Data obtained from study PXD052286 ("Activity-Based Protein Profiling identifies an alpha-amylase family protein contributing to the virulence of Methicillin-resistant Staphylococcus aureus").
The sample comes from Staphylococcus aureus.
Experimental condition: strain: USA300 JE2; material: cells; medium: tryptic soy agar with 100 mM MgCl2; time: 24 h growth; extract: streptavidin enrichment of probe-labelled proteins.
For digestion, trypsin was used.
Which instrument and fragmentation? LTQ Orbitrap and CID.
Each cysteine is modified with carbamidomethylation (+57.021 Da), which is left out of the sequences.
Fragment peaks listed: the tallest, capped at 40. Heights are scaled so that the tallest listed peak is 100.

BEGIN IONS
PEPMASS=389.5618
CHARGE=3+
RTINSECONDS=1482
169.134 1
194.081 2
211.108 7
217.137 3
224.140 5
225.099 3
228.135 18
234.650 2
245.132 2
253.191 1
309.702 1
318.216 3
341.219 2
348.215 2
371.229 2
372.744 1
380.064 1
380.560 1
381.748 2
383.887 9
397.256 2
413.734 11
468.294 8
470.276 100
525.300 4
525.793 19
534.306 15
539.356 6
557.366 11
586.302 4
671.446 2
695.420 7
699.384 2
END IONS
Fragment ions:
mz,ion
397.256,y3
468.294,y4
234.650,y4^2
695.420,y7
348.215,y7^2
413.734,y8^2
470.276,y9^2
534.306,y10^2
228.135,b2
341.219,b3
586.302,b6
699.384,b7
525.793,y10-NH3^2
211.108,b2-NH3
383.887,precursor-NH3^3
217.137,int(IM-CO)
245.132,int(IM)
First choice: VQIMGGIAIHK, probability 0.99
Mods: none; Chemical formula: C52H91N15O13S; Share of listed intensity explained: 82%; Backbone bonds with an ion: 7 of 10; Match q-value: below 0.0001; Source protein: Protein translocase subunit SecA 1 (secA1, Q99VM2); Organism: Staphylococcus aureus; Measured neutral mass: 1165.664 Da; Stretches of unproven order: I9-K11